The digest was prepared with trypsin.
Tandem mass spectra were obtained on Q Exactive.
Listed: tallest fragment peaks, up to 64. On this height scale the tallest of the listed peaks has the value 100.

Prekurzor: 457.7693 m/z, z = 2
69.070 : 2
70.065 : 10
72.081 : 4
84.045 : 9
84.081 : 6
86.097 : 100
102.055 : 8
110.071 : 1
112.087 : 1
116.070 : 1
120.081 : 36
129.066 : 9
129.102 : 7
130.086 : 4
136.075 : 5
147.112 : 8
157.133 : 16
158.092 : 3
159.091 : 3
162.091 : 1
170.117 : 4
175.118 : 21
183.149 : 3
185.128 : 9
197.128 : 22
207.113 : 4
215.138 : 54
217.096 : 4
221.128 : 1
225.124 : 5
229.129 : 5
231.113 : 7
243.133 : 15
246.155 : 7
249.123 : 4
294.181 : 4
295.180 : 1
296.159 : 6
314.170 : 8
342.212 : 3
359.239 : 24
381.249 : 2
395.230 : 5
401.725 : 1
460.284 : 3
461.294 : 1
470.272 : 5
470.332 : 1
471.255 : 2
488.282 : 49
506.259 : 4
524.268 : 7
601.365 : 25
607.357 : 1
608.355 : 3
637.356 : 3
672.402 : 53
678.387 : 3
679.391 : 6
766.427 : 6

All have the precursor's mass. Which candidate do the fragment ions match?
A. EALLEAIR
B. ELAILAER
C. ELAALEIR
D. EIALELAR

The answer is D.

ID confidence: very strong, 99%
Matched peaks: imm(E-18) = 84.045; imm(L/I) = 86.097; a1 = 102.055; imm(R-17) = 112.087; internal-IA-28 = 157.133; y1-17 = 158.092; y1 = 175.118; internal-IA = 185.128; a2 = 215.138; b2-18 = 225.124; y2-17 = 229.129; b2 = 243.133; y2 = 246.155; b3-18 = 296.159; b3 = 314.170; y3-17 = 342.212; y3 = 359.239; y4-18 = 470.272; y4-17 = 471.255; y4 = 488.282; y5 = 601.365; y6 = 672.402